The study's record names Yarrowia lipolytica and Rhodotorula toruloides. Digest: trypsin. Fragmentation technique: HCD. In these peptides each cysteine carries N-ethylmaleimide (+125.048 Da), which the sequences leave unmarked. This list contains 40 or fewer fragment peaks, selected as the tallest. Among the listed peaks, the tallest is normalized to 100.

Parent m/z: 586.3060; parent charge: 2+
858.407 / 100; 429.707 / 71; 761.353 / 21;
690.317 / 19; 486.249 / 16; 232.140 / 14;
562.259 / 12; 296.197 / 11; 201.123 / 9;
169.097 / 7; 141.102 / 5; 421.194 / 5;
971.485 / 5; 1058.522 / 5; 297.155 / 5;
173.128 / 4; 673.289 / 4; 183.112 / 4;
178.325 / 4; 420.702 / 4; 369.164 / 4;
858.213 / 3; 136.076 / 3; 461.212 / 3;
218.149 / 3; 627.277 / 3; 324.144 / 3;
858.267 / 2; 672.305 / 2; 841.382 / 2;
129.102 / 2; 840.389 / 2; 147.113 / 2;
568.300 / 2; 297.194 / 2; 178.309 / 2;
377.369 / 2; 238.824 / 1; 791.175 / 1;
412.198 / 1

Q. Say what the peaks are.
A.
232.140 y2 +GR
461.212 y4 +ND
562.259 y5 +T
690.317 y6 +Q
761.353 y7 +A
858.407 y8 +P
429.707 y8²⁺
971.485 y9 +L
486.249 y9²⁺
1058.522 y10 +S
201.123 b2 +LS
672.305 y6-H2O
673.289 y6-NH3
840.389 y8-H2O
841.382 y8-NH3
420.702 y8-H2O²⁺
421.194 y8-NH3²⁺
183.112 b2-H2O
296.197 b3-H2O
173.128 a2
141.102 internal PA-CO
169.097 internal PA
297.155 internal PAQ
627.277 internal PAQTND

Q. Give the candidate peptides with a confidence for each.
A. LSLPAQTNDGR
Confidence in the match: very strong
Close rivals: nothing close